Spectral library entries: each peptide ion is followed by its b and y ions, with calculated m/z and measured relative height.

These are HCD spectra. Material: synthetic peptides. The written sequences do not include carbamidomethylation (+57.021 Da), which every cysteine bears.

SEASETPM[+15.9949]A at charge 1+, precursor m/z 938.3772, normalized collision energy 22
334.143	100	y3
435.191	17	y4
564.233	2	y5
605.241	10	b6
651.265	3	y6
702.294	1	b7
722.303	4	y7
849.329	5	b8

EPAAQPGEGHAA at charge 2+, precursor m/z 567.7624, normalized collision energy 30
161.092	1	y2
227.103	2	b2
298.151	4	y3
319.648	4	y7(2+)
355.172	8	y4
383.678	1	y8(2+)
484.215	2	y5
497.235	4	b5
503.241	5	y11(2+)
541.237	7	y6
638.289	100	y7
766.348	3	y8
837.374	5	b9
908.422	5	y10

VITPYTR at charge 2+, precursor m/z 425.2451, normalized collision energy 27
175.119	3	y1
213.160	34	b2
268.645	19	y4(2+)
276.167	2	y2
314.207	7	b3
319.169	15	y5(2+)
439.230	7	y3
536.283	63	y4
637.330	100	y5
750.414	9	y6

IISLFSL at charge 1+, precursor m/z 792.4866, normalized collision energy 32
219.134	27	y2
227.175	68	b2
314.207	100	b3
366.202	25	y3
427.292	8	b4
566.318	5	y5
574.360	7	b5
661.392	7	b6

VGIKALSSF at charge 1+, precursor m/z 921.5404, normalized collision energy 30
270.181	17	b3
398.276	38	b4
469.313	100	b5
582.397	93	b6
652.366	41	y6
669.429	52	b7
756.461	23	b8
765.451	6	y7
822.472	6	y8

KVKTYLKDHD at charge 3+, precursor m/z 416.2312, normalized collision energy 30
134.045	36	y1
228.171	40	b2
271.104	64	y2
314.158	28	y5(2+)
386.131	40	y3
395.690	12	y6(2+)
510.261	92	y8(2+)
514.226	100	y4
559.796	80	y9(2+)
627.310	48	y5
790.373	40	y6
891.421	84	y7